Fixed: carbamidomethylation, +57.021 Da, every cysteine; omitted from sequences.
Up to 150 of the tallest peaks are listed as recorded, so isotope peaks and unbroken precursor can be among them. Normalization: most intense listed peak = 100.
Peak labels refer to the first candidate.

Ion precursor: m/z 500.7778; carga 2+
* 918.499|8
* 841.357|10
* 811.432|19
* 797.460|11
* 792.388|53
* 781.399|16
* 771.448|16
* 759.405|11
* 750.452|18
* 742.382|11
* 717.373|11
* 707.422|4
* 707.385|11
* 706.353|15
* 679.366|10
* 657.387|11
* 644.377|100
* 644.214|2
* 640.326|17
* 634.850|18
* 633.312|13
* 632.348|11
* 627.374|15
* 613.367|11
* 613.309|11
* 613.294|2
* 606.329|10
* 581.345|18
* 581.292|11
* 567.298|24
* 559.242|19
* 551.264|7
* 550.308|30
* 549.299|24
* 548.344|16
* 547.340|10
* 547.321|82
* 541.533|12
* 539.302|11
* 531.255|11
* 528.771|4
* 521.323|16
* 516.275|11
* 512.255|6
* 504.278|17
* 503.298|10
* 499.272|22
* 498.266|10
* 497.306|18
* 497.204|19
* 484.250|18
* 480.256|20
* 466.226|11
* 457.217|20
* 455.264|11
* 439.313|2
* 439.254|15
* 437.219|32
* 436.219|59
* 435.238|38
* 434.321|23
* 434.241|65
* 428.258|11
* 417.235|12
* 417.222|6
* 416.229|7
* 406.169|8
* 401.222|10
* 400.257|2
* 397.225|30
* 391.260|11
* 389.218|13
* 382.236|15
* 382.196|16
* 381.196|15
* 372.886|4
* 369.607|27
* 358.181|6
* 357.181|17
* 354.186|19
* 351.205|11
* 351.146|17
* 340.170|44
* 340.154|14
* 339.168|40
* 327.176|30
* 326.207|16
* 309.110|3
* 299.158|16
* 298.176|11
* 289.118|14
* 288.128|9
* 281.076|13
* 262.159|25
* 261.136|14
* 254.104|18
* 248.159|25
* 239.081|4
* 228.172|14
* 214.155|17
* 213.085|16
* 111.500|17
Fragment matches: a2 (214.155), y2 (248.159), b3-18 (339.168), b3-17 (340.154), b3 (357.181), b3 13C (358.181), int PIW (397.225), int IWT (401.222), y3-18 (416.229), y3 (434.241), b4-18 (436.219), b4-18 13C (437.219), int LDPI (439.254), int DPIW (512.255), y4 (547.321), b5-18 (549.299), y5 (644.377), y6-17 (742.382), y6 (759.405)
Putative IDs:
1. QLDPIWTK [0.95]
Modifications: none | Chemical formula: C47H73N11O13 | Theoretical neutral mass: 999.5389 Da | Error: +2.1 ppm | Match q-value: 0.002 | Precursor neutral mass: 999.541 Da | Residues whose order the peaks leave open: Q1-L2, T7-K8

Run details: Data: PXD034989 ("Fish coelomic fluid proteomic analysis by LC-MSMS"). The proteins underwent trypsin digestion. The data come from timsTOF Pro.